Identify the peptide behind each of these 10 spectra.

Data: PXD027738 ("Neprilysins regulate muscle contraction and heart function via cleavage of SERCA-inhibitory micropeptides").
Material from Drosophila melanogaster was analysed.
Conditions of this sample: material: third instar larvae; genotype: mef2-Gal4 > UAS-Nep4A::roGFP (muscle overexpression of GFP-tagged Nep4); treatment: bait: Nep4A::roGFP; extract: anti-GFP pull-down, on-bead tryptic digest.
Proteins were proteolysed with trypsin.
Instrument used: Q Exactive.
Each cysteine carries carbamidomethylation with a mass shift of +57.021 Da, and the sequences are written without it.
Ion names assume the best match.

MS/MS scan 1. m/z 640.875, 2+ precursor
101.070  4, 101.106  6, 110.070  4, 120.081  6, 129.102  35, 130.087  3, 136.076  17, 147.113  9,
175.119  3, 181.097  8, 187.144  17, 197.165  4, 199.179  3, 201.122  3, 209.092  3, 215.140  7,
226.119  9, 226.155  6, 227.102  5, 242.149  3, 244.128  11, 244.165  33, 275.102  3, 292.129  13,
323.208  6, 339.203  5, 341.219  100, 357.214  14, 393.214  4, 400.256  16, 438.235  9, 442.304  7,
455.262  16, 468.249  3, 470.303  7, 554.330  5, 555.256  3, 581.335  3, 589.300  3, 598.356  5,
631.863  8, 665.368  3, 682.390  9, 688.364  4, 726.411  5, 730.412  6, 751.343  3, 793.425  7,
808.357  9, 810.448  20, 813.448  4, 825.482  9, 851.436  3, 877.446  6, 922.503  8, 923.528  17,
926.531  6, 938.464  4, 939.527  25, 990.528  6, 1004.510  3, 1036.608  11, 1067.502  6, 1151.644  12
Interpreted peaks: 101.070 -> Imm-Q | 101.106 -> a1 | 129.102 -> y1-18 | 130.087 -> y1-17 | 147.113 -> y1 | 226.119 -> b2-18 | 226.155 -> y2-18 | 227.102 -> b2-17 | 242.149 -> internal-LQ | 244.128 -> b2 | 244.165 -> y2 | 323.208 -> y3-18 | 339.203 -> b3-18 | 341.219 -> y3 | 357.214 -> b3 | 438.235 -> y4-17 | 442.304 -> a4 | 455.262 -> y4 | 470.303 -> b4 | 554.330 -> y5 | 581.335 -> b5-17 | 598.356 -> b5 | 631.863 -> p-17(2+) | 665.368 -> y6-17 | 682.390 -> y6 | 726.411 -> b6 | 793.425 -> y7-17 | 810.448 -> y7 | 825.482 -> b7 | 922.503 -> b8-17 | 923.528 -> y8 | 939.527 -> b8 | 1036.608 -> y9 | 1151.644 -> y10
Best candidate: KDLLQQVNPPK as its M+1 isotope, secure
Modifications: none; Neutral mass: 1279.735 Da (M+1 peak)

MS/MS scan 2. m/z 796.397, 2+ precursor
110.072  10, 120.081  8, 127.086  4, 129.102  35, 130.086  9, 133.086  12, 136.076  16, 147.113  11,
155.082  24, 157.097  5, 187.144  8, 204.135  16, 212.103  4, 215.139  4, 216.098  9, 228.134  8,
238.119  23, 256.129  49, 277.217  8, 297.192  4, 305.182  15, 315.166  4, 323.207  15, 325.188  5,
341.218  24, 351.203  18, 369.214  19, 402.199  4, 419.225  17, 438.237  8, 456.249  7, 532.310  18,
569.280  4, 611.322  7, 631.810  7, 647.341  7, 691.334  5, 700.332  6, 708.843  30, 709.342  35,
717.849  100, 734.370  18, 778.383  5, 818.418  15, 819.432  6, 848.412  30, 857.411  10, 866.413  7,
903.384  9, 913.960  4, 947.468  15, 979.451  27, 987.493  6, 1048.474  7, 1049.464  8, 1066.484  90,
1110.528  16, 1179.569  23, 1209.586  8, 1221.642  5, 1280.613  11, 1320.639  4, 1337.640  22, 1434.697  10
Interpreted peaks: 127.086 -> internal-PG-28 | 129.102 -> a2 | 130.086 -> y1-17 | 147.113 -> y1 | 155.082 -> internal-PG | 157.097 -> b2 | 187.144 -> internal-TI-28 | 204.135 -> y2 | 215.139 -> internal-TI | 216.098 -> internal-NT | 228.134 -> internal-LN | 238.119 -> internal-PGT-18 | 256.129 -> internal-PGT | 305.182 -> y3 | 369.214 -> internal-PGTI | 402.199 -> y4-17 | 419.225 -> y4 | 456.249 -> internal-PGTIS | 532.310 -> y5 | 631.810 -> y12-18(2+) | 647.341 -> y6 | 708.843 -> y14-18(2+) | 709.342 -> y14-17(2+) | 717.849 -> y14(2+) | 734.370 -> y7 | 848.412 -> y8 | 857.411 -> b9 | 979.451 -> y9 | 1048.474 -> y10-18 | 1049.464 -> y10-17 | 1066.484 -> y10 | 1179.569 -> y11 | 1280.613 -> y12 | 1337.640 -> y13 | 1434.697 -> y14
Best candidate: GVPGTISMNSDLNTGK as its M+1 isotope, secure
Modifications: none; Neutral mass: 1590.779 Da (M+1 peak)

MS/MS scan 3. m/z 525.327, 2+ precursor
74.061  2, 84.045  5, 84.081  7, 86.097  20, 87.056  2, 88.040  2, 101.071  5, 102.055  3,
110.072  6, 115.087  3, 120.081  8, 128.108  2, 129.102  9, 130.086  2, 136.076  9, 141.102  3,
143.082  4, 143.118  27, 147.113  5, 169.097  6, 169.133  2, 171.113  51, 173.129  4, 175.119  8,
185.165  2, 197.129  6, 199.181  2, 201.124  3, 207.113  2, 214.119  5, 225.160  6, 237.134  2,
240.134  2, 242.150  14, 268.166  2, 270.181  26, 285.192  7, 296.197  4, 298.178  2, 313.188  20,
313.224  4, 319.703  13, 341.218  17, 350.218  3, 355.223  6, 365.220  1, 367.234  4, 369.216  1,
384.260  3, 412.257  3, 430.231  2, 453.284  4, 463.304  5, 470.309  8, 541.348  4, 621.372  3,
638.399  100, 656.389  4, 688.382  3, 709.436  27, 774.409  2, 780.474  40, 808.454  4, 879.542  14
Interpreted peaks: 115.087 -> internal-AA-28 | 141.102 -> internal-AP-28 | 143.082 -> internal-AA | 143.118 -> a2 | 169.097 -> internal-AP | 169.133 -> internal-PV-28 | 171.113 -> b2 | 175.119 -> y1 | 197.129 -> internal-PV | 240.134 -> internal-AAP | 242.150 -> internal-VAA | 268.166 -> internal-APV | 270.181 -> b3 | 296.197 -> internal-PVV | 313.224 -> a4 | 319.703 -> y6(2+) | 341.218 -> b4 | 355.223 -> y7(2+) | 365.220 -> internal-PAPV | 367.234 -> internal-APVV | 384.260 -> a5 | 412.257 -> b5 | 453.284 -> y4-17 | 470.309 -> y4 | 541.348 -> y5 | 621.372 -> y6-17 | 638.399 -> y6 | 709.436 -> y7 | 780.474 -> y8 | 879.542 -> y9
Best candidate: AVVAAPAPVVR, secure
Modifications: none; Neutral mass: 1048.639 Da

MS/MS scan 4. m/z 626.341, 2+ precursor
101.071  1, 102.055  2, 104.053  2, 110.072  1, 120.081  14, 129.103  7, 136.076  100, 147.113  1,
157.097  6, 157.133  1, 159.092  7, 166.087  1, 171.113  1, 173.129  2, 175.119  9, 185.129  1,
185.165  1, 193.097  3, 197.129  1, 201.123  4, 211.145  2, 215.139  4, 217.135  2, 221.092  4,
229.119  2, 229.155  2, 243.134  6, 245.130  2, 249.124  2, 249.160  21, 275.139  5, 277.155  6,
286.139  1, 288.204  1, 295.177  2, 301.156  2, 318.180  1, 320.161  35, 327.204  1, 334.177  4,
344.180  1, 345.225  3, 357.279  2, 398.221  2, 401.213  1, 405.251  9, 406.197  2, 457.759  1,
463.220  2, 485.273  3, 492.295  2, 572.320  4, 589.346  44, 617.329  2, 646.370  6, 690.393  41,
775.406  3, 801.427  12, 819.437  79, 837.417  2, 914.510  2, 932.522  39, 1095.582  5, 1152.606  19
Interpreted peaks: 102.055 -> Imm-E | 120.081 -> Imm-F | 129.103 -> a2 | 136.076 -> Imm-Y | 157.097 -> b2 | 171.113 -> internal-GL | 175.119 -> y1 | 193.097 -> internal-GY-28 | 215.139 -> internal-IE-28 | 217.135 -> internal-PF-28 | 221.092 -> internal-GY | 243.134 -> internal-IE | 245.130 -> internal-PF | 249.160 -> internal-YI-28 | 277.155 -> internal-YI | 288.204 -> y2 | 295.177 -> y5(2+) | 318.180 -> internal-FGL | 320.161 -> b3 | 334.177 -> internal-GYI | 344.180 -> internal-IET | 345.225 -> y3 | 401.213 -> y7-18(2+) | 406.197 -> internal-YIE | 457.759 -> y8-18(2+) | 463.220 -> internal-GYIE | 492.295 -> y4 | 572.320 -> y5-17 | 589.346 -> y5 | 690.393 -> y6 | 801.427 -> y7-18 | 819.437 -> y7 | 914.510 -> y8-18 | 932.522 -> y8 | 1095.582 -> y9 | 1152.606 -> y10
Best candidate: VGYIETPFGLR, secure
Modifications: none; Neutral mass: 1250.667 Da

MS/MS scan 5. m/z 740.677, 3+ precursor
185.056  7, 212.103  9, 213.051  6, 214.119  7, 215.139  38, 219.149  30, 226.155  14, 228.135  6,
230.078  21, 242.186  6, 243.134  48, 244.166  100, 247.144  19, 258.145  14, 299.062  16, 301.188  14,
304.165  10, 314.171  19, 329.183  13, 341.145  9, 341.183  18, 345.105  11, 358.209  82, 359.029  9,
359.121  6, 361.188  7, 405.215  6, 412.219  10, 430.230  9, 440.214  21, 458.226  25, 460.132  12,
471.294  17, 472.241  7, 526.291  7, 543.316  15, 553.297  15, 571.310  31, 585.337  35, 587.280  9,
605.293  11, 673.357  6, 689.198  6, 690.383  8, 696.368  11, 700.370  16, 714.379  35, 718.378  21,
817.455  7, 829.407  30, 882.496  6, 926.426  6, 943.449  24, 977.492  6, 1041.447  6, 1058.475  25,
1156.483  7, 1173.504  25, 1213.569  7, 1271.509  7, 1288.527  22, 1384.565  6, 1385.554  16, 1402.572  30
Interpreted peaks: 212.103 -> internal-NP | 214.119 -> internal-VN | 215.139 -> a2 | 219.149 -> internal-VF-28 | 226.155 -> y2-18 | 228.135 -> internal-NI | 230.078 -> internal-ND | 243.134 -> b2 | 244.166 -> y2 | 247.144 -> internal-VF | 258.145 -> internal-TGV | 304.165 -> internal-GVF | 314.171 -> b3 | 329.183 -> internal-ATGV | 341.183 -> y3-17 | 345.105 -> internal-NDD | 358.209 -> y3 | 359.121 -> internal-NDE | 361.188 -> internal-FVN | 405.215 -> internal-TGVF | 460.132 -> internal-NDDD | 471.294 -> y4 | 472.241 -> b5 | 543.316 -> a6 | 553.297 -> b6-18 | 571.310 -> b6 | 585.337 -> y5 | 690.383 -> a7 | 696.368 -> y6-18 | 700.370 -> b7-18 | 714.379 -> y6 | 718.378 -> b7 | 829.407 -> y7 | 926.426 -> y8-17 | 943.449 -> y8 | 1041.447 -> y9-17 | 1058.475 -> y9 | 1156.483 -> y10-17 | 1173.504 -> y10 | 1271.509 -> y11-17 | 1288.527 -> y11 | 1384.565 -> y12-18 | 1385.554 -> y12-17 | 1402.572 -> y12
Best candidate: IEATGVFVNDDDNDENINPK as its M+1 isotope, secure
Modifications: none; Neutral mass: 2219.009 Da (M+1 peak)

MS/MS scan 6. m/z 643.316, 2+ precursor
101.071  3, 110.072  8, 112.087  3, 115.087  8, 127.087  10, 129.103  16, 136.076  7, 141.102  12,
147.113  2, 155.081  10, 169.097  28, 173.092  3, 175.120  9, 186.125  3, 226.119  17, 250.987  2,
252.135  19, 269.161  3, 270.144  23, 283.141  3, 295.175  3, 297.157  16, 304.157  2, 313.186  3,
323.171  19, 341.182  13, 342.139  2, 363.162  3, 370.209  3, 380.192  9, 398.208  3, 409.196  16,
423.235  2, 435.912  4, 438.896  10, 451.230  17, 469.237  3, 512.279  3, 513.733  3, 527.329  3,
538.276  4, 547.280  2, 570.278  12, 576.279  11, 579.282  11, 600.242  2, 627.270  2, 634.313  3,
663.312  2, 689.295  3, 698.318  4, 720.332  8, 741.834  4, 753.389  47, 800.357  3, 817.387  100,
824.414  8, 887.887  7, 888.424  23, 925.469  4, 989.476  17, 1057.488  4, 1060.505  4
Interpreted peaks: 101.071 -> a2 | 127.087 -> internal-PG-28 | 129.103 -> y1-18 | 141.102 -> internal-AP-28 | 147.113 -> y1 | 155.081 -> internal-PG | 169.097 -> internal-AP | 173.092 -> internal-AT | 226.119 -> b3 | 252.135 -> internal-PAT-18 | 269.161 -> a4 | 270.144 -> internal-PAT | 297.157 -> b4 | 341.182 -> internal-APAT | 370.209 -> a5 | 380.192 -> b5-18 | 398.208 -> b5 | 409.196 -> y8(2+) | 451.230 -> b6-18 | 469.237 -> b6 | 512.279 -> y5-64 | 547.280 -> y12-64(2+) | 570.278 -> y12-18(2+) | 576.279 -> y5 | 579.282 -> y12(2+) | 600.242 -> internal-PGSPM(+15.99)N | 634.313 -> p-18(2+) | 663.312 -> y6 | 720.332 -> y7 | 753.389 -> y8-64 | 800.357 -> y8-17 | 817.387 -> y8 | 888.424 -> y9 | 925.469 -> y10-64 | 989.476 -> y10 | 1060.505 -> y11
Best candidate: GAPATAPGSPM(+15.99)NAK, secure
Modifications: oxidation on M11; Neutral mass: 1284.617 Da

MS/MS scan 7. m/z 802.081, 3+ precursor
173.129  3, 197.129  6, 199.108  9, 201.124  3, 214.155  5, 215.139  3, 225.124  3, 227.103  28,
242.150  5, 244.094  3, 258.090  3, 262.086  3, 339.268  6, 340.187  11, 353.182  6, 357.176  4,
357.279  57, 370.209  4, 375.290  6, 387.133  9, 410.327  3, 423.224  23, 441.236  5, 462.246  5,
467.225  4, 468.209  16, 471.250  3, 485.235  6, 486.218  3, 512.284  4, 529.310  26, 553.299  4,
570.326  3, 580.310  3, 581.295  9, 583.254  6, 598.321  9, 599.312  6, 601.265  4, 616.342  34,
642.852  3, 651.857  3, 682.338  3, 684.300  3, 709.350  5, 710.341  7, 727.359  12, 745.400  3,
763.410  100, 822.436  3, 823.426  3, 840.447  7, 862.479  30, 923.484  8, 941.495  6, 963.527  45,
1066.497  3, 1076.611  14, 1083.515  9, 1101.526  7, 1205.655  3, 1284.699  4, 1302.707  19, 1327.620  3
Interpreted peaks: 173.129 -> internal-TV-28 | 197.129 -> internal-LT-18 | 199.108 -> internal-PE-28 | 201.124 -> internal-TV | 214.155 -> a2 | 215.139 -> internal-LT | 225.124 -> b2-17 | 227.103 -> internal-PE | 242.150 -> b2 | 244.094 -> internal-QD | 258.090 -> internal-CP | 262.086 -> internal-TC | 340.187 -> internal-PEL | 353.182 -> b3-17 | 357.176 -> internal-LQD | 370.209 -> b3 | 387.133 -> internal-CPE | 441.236 -> internal-PELT | 467.225 -> b4-18 | 468.209 -> b4-17 | 485.235 -> b4 | 486.218 -> internal-QDIE | 512.284 -> y5-17 | 529.310 -> y5 | 570.326 -> a5 | 580.310 -> b5-18 | 581.295 -> b5-17 | 598.321 -> b5 | 599.312 -> y6-17 | 616.342 -> y6 | 642.852 -> y12-18(2+) | 651.857 -> y12(2+) | 709.350 -> b6-18 | 710.341 -> b6-17 | 727.359 -> b6 | 745.400 -> y7-18 | 763.410 -> y7 | 822.436 -> b7-18 | 823.426 -> b7-17 | 840.447 -> b7 | 862.479 -> y8 | 923.484 -> b8-18 | 941.495 -> b8 | 963.527 -> y9 | 1076.611 -> y10 | 1083.515 -> b9-18 | 1101.526 -> b9 | 1205.655 -> y11 | 1284.699 -> y12-18 | 1302.707 -> y12 | 1327.620 -> b11
Best candidate: QLQDIELTCPELTVFSPSLGR as its M+1 isotope, secure
Modifications: only the fixed ones; Neutral mass: 2403.221 Da (M+1 peak)

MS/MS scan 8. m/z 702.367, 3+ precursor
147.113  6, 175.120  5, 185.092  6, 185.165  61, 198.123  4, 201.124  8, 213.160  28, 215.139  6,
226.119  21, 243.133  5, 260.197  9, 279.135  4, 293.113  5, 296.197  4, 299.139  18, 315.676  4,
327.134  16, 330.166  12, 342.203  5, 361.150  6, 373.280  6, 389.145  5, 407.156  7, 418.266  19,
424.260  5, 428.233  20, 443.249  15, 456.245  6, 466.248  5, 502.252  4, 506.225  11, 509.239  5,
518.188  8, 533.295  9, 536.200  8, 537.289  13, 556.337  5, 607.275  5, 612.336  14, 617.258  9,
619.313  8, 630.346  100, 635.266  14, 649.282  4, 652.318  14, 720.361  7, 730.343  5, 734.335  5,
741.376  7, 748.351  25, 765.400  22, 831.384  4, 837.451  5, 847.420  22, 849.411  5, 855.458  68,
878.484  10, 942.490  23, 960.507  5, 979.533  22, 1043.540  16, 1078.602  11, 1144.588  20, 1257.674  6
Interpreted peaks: 147.113 -> y1 | 185.092 -> internal-SP | 185.165 -> a2 | 198.123 -> internal-PQ-28 | 201.124 -> y4-17(2+) | 213.160 -> b2 | 215.139 -> internal-IT | 226.119 -> internal-PQ | 243.133 -> internal-IE | 260.197 -> y2 | 293.113 -> internal-YE | 315.676 -> y6(2+) | 342.203 -> b3 | 407.156 -> internal-EGGY | 418.266 -> y4 | 428.233 -> y8(2+) | 443.249 -> internal-EVIT | 456.245 -> b5 | 533.295 -> y5 | 612.336 -> y6-18 | 619.313 -> b6 | 630.346 -> y6 | 720.361 -> a7 | 730.343 -> b7-18 | 741.376 -> y7-17 | 748.351 -> b7 | 837.451 -> y8-18 | 847.420 -> b8 | 855.458 -> y8 | 942.490 -> y9 | 960.507 -> b9 | 1043.540 -> y10 | 1144.588 -> y11 | 1257.674 -> y12
Best candidate: VIEGGYEVITTSPQPN(+0.98)GTIK as its M+1 isotope, probable
Modifications: deamidation on N16; Neutral mass: 2104.079 Da (M+1 peak)

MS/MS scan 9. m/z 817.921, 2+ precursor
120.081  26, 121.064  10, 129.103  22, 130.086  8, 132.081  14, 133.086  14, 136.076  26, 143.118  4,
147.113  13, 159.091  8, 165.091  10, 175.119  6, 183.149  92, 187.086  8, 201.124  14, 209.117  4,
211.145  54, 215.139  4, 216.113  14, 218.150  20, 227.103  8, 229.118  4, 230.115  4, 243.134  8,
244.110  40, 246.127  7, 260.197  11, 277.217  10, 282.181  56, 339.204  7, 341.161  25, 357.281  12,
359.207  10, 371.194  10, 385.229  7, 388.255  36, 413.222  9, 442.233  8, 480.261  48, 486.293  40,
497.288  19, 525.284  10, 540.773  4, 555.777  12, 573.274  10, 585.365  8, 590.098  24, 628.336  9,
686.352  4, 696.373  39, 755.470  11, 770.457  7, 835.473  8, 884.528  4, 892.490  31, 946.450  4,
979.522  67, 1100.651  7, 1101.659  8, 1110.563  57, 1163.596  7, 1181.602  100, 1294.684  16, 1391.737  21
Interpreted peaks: 120.081 -> Imm-F | 129.103 -> y1-18 | 130.086 -> y1-17 | 147.113 -> y1 | 159.091 -> Imm-W | 183.149 -> internal-PI-28 | 201.124 -> y2-17 | 211.145 -> internal-PI | 216.113 -> a2 | 218.150 -> y2 | 244.110 -> b2 | 282.181 -> internal-PIA | 341.161 -> b3 | 388.255 -> y4 | 413.222 -> internal-PIAM | 497.288 -> a5 | 525.284 -> b5 | 696.373 -> y14(2+) | 835.473 -> y8 | 892.490 -> y9 | 979.522 -> y10 | 1110.563 -> y11 | 1163.596 -> y12-18 | 1181.602 -> y12 | 1294.684 -> y13 | 1391.737 -> y14
Best candidate: GWPIAMSGSNFVGIAK, secure
Modifications: none; Neutral mass: 1633.827 Da

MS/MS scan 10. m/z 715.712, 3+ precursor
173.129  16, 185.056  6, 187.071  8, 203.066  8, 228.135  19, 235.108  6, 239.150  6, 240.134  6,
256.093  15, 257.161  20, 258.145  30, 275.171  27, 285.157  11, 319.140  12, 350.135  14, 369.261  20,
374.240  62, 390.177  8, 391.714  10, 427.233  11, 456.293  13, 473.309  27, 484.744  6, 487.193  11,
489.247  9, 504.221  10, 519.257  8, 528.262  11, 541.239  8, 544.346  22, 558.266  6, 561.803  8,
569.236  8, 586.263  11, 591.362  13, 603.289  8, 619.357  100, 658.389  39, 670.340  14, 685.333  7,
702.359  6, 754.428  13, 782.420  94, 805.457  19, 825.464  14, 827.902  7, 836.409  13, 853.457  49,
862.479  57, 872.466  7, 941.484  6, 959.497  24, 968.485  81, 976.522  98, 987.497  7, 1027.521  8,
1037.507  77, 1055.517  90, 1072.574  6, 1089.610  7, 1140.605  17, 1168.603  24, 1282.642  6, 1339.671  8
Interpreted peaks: 185.056 -> internal-DS-18 | 187.071 -> internal-AD | 203.066 -> internal-DS | 228.135 -> internal-IN | 235.108 -> internal-YA | 257.161 -> y2-18 | 258.145 -> y2-17 | 275.171 -> y2 | 285.157 -> internal-ING | 319.140 -> internal-NGF | 350.135 -> internal-YAD | 369.261 -> b3 | 374.240 -> y3 | 390.177 -> internal-GFNA | 391.714 -> b6(2+) | 427.233 -> b7(2+) | 456.293 -> b4 | 473.309 -> y4 | 484.744 -> b8(2+) | 519.257 -> b9-18(2+) | 528.262 -> b9(2+) | 544.346 -> y5 | 591.362 -> a5 | 619.357 -> b5 | 658.389 -> y6 | 670.340 -> b12(2+) | 754.428 -> a6 | 782.420 -> b6 | 805.457 -> y7 | 825.464 -> a7 | 827.902 -> b15-17(2+) | 836.409 -> b15(2+) | 853.457 -> b7 | 862.479 -> y8 | 959.497 -> y9-17 | 968.485 -> b8 | 976.522 -> y9 | 1027.521 -> a9 | 1037.507 -> b9-18 | 1055.517 -> b9 | 1072.574 -> y10-17 | 1089.610 -> y10 | 1140.605 -> a10 | 1168.603 -> b10 | 1282.642 -> b11 | 1339.671 -> b12
Best candidate: RIVSYYADSINGFNAVVQK as its M+1 isotope, secure
Modifications: none; Neutral mass: 2144.114 Da (M+1 peak)